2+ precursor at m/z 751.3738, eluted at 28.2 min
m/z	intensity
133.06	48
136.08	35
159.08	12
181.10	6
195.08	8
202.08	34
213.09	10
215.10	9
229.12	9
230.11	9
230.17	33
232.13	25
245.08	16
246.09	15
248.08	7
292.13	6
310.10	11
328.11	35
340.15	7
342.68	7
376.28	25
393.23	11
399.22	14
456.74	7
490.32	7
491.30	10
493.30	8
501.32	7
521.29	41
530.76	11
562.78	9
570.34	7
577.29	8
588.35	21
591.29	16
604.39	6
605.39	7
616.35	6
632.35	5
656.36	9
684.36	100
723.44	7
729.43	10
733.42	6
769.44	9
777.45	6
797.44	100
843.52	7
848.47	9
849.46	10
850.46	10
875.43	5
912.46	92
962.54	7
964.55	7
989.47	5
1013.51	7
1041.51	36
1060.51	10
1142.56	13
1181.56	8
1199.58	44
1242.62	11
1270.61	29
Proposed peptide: (+229.16)-YQYIDETGAVN, near certain, 99%
Chemical formula: C64[13C]4H101N14[15N]O23 | Theoretical neutral mass: 1500.7299 Da | Explained intensity: 63% | Backbone bonds with an ion: 10 of 10 | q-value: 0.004 | Protein match: TonB-dependent receptor (EU348_09535, A0A411DM21) | Position in protein: 660-670 | Precursor neutral mass: 1500.733 Da | Termini: one end was not made by the enzyme
Peak identities:
133.06	48	y1
136.08	35	Y immonium
159.08	12	internal TG
181.10	6	unassigned
195.08	8	unassigned
202.08	34	unassigned
213.09	10	unassigned
215.10	9	y2-NH3
229.12	9	internal ID
230.11	9	internal TGA
230.17	33	whole tag
232.13	25	y2
245.08	16	internal DE
246.09	15	unassigned
248.08	7	unassigned
292.13	6	internal QY
310.10	11	unassigned
328.11	35	unassigned
340.15	7	unassigned
342.68	7	unassigned
376.28	25	unassigned
393.23	11	b1
399.22	14	unassigned
456.74	7	unassigned
490.32	7	unassigned
491.30	10	unassigned
493.30	8	unassigned
501.32	7	unassigned
521.29	41	b2
530.76	11	unassigned
562.78	9	unassigned
570.34	7	unassigned
577.29	8	unassigned
588.35	21	unassigned
591.29	16	unassigned
604.39	6	unassigned
605.39	7	unassigned
616.35	6	unassigned
632.35	5	unassigned
656.36	9	a3
684.36	100	b3
723.44	7	unassigned
729.43	10	unassigned
733.42	6	unassigned
769.44	9	a4
777.45	6	unassigned
797.44	100	b4
843.52	7	unassigned
848.47	9	unassigned
849.46	10	unassigned
850.46	10	unassigned
875.43	5	unassigned
912.46	92	b5
962.54	7	unassigned
964.55	7	unassigned
989.47	5	unassigned
1013.51	7	a6
1041.51	36	b6
1060.51	10	unassigned
1142.56	13	b7
1181.56	8	b8-H2O
1199.58	44	b8
1242.62	11	a9
1270.61	29	b9

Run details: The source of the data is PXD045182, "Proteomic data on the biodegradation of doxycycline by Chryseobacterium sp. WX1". The sample is from Chryseobacterium sp. P567. Proteins were digested with trypsin. Mass spectrometer: Orbitrap Exploris 480. Fragmentation method: HCD.